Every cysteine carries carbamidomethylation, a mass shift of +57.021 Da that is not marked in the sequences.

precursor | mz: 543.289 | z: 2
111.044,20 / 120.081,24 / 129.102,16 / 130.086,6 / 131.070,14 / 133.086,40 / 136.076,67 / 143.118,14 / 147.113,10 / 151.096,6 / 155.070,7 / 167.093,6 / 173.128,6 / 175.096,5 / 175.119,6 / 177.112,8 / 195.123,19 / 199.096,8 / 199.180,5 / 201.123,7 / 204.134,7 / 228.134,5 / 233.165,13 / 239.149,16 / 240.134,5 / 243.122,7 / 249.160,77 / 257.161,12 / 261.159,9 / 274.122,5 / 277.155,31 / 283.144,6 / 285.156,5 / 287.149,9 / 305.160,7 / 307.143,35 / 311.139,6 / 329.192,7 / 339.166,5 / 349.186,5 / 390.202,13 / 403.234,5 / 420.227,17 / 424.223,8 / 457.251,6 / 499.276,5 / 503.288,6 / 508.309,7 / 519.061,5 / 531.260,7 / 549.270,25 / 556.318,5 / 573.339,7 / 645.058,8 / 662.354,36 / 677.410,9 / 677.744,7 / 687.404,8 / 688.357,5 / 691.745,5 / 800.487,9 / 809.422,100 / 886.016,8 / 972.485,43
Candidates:
1. IYFIELCK (0.99)
Cleavages seen: 7 of 7
Measured neutral mass: 1084.563 Da
Order not fixed by the main ion series: none
Ions assigned:
imm. F 120.081
y1-H2O 129.102
y1-NH3 130.086
imm. Y 136.076
y1 147.113
internal FI-CO 233.165
a2 249.160
internal FI 261.159
internal LC 274.122
b2 277.155
internal YF-CO 283.144
y2 307.143
internal YF 311.139
internal FIE 390.202
y3 420.227
b3 424.223
internal FIEL 503.288
y4-H2O 531.260
y4 549.270
y5 662.354
y6 809.422
y7 972.485

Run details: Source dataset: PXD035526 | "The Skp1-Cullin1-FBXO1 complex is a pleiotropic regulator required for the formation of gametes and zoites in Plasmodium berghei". The sample material stems from Plasmodium berghei anka. Formaldehyde-fixed parasites lysed in RIPA, anti-HA magnetic bead immunoprecipitation, on-bead urea reduction/alkylation and trypsin digestion, C18 desalting; nanoLC-ESI-MS/MS DDA on Q Exactive Plus or Orbitrap Fusion Lumos, 90 min C18 gradient. Recorded for this sample: strain: ANKA; extract: anti-HA co-immunoprecipitation.